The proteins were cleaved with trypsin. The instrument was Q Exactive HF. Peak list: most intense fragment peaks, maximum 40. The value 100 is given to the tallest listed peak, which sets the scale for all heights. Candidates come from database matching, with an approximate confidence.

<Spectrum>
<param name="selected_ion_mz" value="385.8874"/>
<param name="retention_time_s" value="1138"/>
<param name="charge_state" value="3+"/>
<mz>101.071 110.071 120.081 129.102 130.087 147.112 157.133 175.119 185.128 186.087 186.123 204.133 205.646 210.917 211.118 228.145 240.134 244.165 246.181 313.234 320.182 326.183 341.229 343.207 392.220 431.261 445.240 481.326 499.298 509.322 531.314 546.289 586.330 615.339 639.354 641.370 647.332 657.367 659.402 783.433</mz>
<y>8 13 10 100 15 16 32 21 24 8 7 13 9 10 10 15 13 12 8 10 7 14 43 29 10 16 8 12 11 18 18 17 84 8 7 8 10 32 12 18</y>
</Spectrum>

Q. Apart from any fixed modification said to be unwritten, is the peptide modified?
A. No, none.

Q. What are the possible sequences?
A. {"ARLPATDGQVK": "99%"}

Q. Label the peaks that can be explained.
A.
101.071 → Q immonium
129.102 → y1-H2O
130.087 → y1-NH3
147.112 → y1
211.118 → b2-NH3
228.145 → b2
246.181 → y2
313.234 → a3
341.229 → b3
431.261 → y4
481.326 → a5
509.322 → b5
546.289 → y5
647.332 → y6

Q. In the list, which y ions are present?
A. y1, y2, y4, y5 and y6.

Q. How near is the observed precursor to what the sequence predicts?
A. The calculated m/z is 385.8875, so the error is -0.3 ppm.

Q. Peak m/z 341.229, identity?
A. What appears at m/z 341.229 is b3, namely the first 3 residues (ARL), charge 1+.